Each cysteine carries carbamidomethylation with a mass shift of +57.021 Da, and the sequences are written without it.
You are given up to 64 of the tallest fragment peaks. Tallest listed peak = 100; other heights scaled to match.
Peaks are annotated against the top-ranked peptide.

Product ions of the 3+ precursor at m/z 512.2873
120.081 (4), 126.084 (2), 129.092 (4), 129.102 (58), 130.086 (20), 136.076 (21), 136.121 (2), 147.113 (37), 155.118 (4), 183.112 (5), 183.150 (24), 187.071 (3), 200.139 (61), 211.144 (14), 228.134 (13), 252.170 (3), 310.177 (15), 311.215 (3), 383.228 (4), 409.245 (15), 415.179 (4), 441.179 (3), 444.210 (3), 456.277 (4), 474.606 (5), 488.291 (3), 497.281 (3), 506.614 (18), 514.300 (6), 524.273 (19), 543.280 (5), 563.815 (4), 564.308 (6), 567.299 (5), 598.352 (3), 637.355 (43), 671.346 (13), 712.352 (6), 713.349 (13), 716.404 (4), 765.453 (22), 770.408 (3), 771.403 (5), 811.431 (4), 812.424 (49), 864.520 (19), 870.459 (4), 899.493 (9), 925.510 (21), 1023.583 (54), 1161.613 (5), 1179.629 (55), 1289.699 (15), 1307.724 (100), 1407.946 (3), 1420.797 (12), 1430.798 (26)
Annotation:
147.113,y1
310.177,y2
409.245,y3
524.273,y4
637.355,y5
765.453,y6
383.228,y6++
864.520,y7
497.281,y8++
1179.629,y10
1307.724,y11
1420.797,y12
228.134,b2
770.408,b7
563.815,b10++
129.102,y1-H2O
130.086,y1-NH3
1161.613,y10-H2O
1289.699,y11-H2O
200.139,a2
506.614,prec-NH3+++
187.071,int(GE)
444.210,int(KGEE)
136.076,imm. Y
Leading candidate: NIKGEEVKLDVYK
Confidence in the match: 0.99
Elemental formula: C69H115N17O22
Monoisotopic mass: 1533.8403 Da
Mass error: -0.1 ppm
Share of listed intensity explained: 64%
Cleavages seen: 11 of 12
Organism: Trichoplusia ni
Measured neutral mass: 1533.840 Da
Residues whose order the peaks leave open: G4-E5

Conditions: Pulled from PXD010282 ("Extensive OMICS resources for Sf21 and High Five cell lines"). The study covers Spodoptera frugiperda and Trichoplusia ni. Recorded for this sample: strain: High Five; material: cells; extract: tryptic peptides, high pH reversed-phase prefractionated; method: MaxQuant Andromeda peak list, HCD FTMS. Proteins were digested with trypsin. Processing: isotope clusters collapsed and converted to charge 1; other peaks left as measured.